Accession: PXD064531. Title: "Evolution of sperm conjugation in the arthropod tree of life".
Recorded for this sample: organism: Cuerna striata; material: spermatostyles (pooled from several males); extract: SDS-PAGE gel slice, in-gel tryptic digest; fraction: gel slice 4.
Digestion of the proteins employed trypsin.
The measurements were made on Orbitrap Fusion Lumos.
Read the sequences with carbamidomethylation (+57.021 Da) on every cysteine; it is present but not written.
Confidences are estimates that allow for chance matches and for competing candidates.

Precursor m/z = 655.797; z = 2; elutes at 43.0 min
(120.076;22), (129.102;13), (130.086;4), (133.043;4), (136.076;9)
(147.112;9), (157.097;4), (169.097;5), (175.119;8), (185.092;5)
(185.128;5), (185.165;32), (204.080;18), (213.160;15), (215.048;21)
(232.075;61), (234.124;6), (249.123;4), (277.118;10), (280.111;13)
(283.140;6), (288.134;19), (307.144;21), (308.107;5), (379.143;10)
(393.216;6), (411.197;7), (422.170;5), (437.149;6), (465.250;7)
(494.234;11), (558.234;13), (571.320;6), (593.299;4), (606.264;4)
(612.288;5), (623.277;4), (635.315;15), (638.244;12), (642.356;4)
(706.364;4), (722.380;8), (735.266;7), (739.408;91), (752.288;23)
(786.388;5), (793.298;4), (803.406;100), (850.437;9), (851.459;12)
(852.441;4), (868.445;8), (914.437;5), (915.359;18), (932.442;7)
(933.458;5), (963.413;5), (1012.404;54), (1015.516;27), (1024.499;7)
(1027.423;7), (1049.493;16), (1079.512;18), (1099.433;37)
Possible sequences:
- ACFEPANQM[Oxidation]VK, 99%
Chemical formula: C55H87N15O18S2; Intensity explained: 48%; Measured neutral mass: 1309.579 Da
Matched peaks:
mz,ion
129.102,y_1-H2O
130.086,y_1-NH3
133.043,imm. C(cam)
147.112,y_1
204.080,a_2
232.075,b_2
283.140,int. PAN
379.143,b_3
393.216,y_3
411.197,int. PANQ
437.149,int. CFE
558.234,int. PANQM[Oxidation]
571.320,y_5-CH4SO
635.315,y_5
642.356,y_6-CH4SO
739.408,y_7-CH4SO
786.388,y_7-NH3
803.406,y_7
868.445,y_8-CH4SO
914.437,y_8-H2O
932.442,y_8
1015.516,y_9-CH4SO
1079.512,y_9